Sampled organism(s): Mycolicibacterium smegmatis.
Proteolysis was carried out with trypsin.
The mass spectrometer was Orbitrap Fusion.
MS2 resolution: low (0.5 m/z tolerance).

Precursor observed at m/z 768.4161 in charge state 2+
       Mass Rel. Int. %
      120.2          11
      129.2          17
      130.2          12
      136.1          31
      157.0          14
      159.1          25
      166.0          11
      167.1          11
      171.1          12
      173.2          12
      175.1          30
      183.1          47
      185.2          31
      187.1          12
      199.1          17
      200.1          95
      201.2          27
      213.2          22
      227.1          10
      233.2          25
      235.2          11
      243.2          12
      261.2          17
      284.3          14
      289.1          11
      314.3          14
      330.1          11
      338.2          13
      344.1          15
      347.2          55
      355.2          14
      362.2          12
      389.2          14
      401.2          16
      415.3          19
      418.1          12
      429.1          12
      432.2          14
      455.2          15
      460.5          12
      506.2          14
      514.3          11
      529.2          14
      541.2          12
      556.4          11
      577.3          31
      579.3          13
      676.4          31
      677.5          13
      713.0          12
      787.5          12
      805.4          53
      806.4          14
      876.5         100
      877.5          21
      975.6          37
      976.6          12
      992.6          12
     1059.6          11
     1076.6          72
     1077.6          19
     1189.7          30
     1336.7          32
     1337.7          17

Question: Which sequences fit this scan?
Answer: AQFLTVAEVASLMR (almost certain)

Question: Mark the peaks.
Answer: y1 (175.1), y4 (506.2), y5 (577.3), y6 (676.4), y7 (805.4), y8 (876.5), y9 (975.6), y10 (1076.6), y11 (1189.7), y12 (1336.7), b2 (200.1), b3 (347.2), y2-NH3 (289.1), y3-H2O (401.2), y7-H2O (787.5), y10-NH3 (1059.6), b2-NH3 (183.1), b3-NH3 (330.1), a4 (432.2), immonium F (120.2), y6 iso1 (677.5), y7 iso1 (806.4), y8 iso1 (877.5), y9 iso1 (976.6), y10 iso1 (1077.6), y12 iso1 (1337.7)

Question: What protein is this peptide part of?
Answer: Excisionase/Xis, DNA-binding protein (MSMEI_0921, I7G2S1), residues 19 to 32 (other genes whose proteins hold it: 1).

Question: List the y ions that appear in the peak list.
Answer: y1, y4, y5, y6, y7, y8, y9, y10, y11 and y12.

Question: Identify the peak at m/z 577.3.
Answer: The ion y5 gives the peak at m/z 577.3; it corresponds to the last 5 residues (ASLMR), charge 1+.